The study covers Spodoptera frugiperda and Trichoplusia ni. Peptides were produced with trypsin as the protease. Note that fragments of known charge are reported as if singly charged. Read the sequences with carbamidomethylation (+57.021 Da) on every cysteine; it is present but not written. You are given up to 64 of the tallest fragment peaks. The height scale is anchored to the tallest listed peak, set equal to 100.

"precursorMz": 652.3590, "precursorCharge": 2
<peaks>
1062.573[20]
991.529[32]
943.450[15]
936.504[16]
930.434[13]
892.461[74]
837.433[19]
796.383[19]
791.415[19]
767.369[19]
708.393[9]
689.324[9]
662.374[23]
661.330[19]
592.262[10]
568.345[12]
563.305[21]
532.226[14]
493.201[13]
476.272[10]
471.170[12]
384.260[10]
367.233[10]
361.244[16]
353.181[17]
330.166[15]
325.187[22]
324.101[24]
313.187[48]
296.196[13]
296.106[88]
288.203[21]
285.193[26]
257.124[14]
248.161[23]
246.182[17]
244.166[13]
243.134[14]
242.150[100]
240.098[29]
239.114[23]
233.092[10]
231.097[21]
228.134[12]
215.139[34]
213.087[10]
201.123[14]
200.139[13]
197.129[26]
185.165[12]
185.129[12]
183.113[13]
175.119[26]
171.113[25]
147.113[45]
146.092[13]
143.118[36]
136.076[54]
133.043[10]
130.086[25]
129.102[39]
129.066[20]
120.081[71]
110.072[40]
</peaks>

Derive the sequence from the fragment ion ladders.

Precursor neutral mass is 1302.703 Da (m/z 652.3590, charge state 2+).

From a start of water plus a proton (19.018), the y ions read from the C-terminal end:
y1 147.113: +128.095 = K
y2 248.161: +101.048 = T
y3 361.244: +113.083 = L/I
y4 476.272: +115.028 = D
y5 563.305: +87.033 = S
y6 662.374: +99.069 = V
y7 791.415: +129.041 = E
y8 892.461: +101.046 = T
y9 991.529: +99.068 = V
y10 1062.573: +71.044 = A
Delta mass, final y ion to intact peptide (MH+): 241.14 = possibly L/I + Q

Starting from a proton (1.007), the b series reads from the N-terminus:
b 129.066: +128.059 = possibly Q, or A + G
b 242.150: +113.084 = L/I
b 313.187: +71.037 = A

What the steps support is [gap 128.059]LAVTEVSDLTK; they leave the rest open. Any L could be I.

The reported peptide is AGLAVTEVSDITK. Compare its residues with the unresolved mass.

128.059 Da is AG, whose residues add up to 128.059.
The peptide's calculated mass is 1302.703 Da.

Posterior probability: 99%
Ion assignments: 129.066 -> b2, 129.102 -> y1-H2O, 130.086 -> y1-NH3, 147.113 -> y1, 242.150 -> b3, 248.161 -> y2, 285.193 -> a4, 313.187 -> b4, 330.166 -> VTE internal, 361.244 -> y3, 476.272 -> y4, 563.305 -> y5, 662.374 -> y6, 791.415 -> y7, 892.461 -> y8, 991.529 -> y9, 1062.573 -> y10